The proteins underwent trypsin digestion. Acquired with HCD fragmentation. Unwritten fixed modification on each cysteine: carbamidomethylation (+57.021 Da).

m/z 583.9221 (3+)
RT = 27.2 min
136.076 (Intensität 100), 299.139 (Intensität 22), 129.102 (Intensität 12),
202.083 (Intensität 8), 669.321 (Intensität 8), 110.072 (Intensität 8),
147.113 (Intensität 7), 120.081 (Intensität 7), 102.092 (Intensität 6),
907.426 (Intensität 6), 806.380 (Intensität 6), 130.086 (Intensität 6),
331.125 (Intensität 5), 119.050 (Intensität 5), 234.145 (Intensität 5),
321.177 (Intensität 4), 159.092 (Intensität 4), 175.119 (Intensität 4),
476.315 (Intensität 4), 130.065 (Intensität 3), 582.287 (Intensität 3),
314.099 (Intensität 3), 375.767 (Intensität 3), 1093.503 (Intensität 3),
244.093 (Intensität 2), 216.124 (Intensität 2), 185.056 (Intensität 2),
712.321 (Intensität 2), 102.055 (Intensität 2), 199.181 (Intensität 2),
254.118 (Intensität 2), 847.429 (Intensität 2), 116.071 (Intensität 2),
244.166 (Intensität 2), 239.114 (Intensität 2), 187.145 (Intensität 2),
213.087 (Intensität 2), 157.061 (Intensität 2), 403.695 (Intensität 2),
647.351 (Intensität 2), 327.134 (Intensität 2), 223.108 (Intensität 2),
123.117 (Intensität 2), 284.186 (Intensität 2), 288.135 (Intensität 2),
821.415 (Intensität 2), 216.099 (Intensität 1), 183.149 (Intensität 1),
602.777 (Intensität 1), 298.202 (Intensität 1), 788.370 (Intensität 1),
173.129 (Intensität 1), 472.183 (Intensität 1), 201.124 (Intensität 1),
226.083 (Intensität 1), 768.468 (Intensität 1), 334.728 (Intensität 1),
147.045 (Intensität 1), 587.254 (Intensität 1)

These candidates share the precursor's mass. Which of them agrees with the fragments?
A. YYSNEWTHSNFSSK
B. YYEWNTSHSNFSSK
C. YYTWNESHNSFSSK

A, YYSNEWTHSNFSSK. Totals of matched b and y ions: 11 for A, 9 for B and 8 for C.

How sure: 99%
Ions assigned: 136.076 = imm(Y), 299.139 = a2, 129.102 = y1-H2O, 202.083 = int. SN, 669.321 = y6, 110.072 = imm(H), 147.113 = y1, 120.081 = imm(F), 907.426 = y8, 806.380 = y7, 130.086 = y1-NH3, 331.125 = int. SNE, 234.145 = y2, 321.177 = y3, 159.092 = imm(W), 582.287 = y5, 1093.503 = y9, 244.093 = int. NE, 712.321 = y12^2, 102.055 = imm(E), 239.114 = int. TH, 403.695 = y7^2, 327.134 = b2, 288.135 = int. WT, 216.099 = int. NE-CO, 602.777 = y10-H2O^2, 788.370 = y7-H2O, 226.083 = int. NE-H2O